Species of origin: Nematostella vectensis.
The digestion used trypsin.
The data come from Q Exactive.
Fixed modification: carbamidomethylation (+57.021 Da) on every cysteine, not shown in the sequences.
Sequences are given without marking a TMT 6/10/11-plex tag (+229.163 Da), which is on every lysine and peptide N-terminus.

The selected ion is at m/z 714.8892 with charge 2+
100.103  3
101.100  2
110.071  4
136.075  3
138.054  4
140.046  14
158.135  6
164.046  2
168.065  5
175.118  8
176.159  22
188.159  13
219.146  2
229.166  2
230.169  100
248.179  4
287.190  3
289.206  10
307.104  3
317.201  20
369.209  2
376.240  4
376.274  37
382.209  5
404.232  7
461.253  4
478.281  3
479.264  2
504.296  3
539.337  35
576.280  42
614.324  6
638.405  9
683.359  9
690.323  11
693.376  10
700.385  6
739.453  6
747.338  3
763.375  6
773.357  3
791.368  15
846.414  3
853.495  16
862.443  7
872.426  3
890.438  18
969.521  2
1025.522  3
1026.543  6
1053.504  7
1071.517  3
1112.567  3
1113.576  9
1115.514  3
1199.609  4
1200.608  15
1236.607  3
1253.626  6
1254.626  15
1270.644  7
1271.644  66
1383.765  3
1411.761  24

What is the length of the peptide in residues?
A total of 9 residues.

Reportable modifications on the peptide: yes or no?
None to report.

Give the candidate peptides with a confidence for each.
SSGDNTVYK
Posterior probability: 0.99

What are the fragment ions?
136.08: imm(Y), 230.17: tag ion, 289.21: a1, 317.20: b1, 376.24: a2, 376.27: y1, 404.23: b2, 461.25: b3, 539.34: y2, 576.28: b4, 638.41: y3, 690.32: b5, 739.45: y4, 763.38: a6, 773.36: b6-H2O, 791.37: b6, 853.50: y5, 862.44: a7, 872.43: b7-H2O, 890.44: b7, 1053.50: b8, 1112.57: y8